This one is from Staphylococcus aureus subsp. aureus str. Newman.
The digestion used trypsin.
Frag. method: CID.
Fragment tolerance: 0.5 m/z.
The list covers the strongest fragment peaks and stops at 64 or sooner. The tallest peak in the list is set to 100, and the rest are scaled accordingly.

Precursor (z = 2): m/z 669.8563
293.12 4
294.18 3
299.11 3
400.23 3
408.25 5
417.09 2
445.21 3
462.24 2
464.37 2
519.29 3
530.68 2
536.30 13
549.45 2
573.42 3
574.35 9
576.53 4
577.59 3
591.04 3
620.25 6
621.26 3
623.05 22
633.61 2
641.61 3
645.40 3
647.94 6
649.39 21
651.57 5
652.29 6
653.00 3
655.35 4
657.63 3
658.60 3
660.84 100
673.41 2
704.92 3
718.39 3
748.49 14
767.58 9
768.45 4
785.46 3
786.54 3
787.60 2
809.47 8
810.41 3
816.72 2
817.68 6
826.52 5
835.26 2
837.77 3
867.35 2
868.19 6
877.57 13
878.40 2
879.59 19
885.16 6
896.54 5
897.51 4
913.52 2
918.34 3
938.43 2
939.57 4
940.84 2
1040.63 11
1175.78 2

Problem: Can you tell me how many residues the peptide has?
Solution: Its length is 11 residues.

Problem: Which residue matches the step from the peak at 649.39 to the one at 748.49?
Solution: The gap is 99.10, which matches valine (V), residue mass 99.07.

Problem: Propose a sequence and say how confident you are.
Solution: QGLYEVIQNFK (firm)

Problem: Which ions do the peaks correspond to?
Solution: 294.18: y2 | 299.11: b3 | 408.25: y3 | 445.21: b4-NH3 | 462.24: b4 | 519.29: y4-NH3 | 536.30: y4 | 574.35: b5-NH3 | 649.39: y5 | 660.84: precursor-H2O^2+ | 673.41: b6-NH3 | 748.49: y6 | 785.46: b7-H2O | 877.57: y7 | 878.40: y7 M+1 | 913.52: b8-H2O | 1040.63: y8

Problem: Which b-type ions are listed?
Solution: b3 and b4.

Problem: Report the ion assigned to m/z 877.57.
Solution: That's y7 at m/z 877.57, in other words the last 7 residues (EVIQNFK), charge 1+.

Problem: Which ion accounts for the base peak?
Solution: The annotation at m/z 660.84 is precursor-H2O^2+, which stands for the whole peptide after loss of water.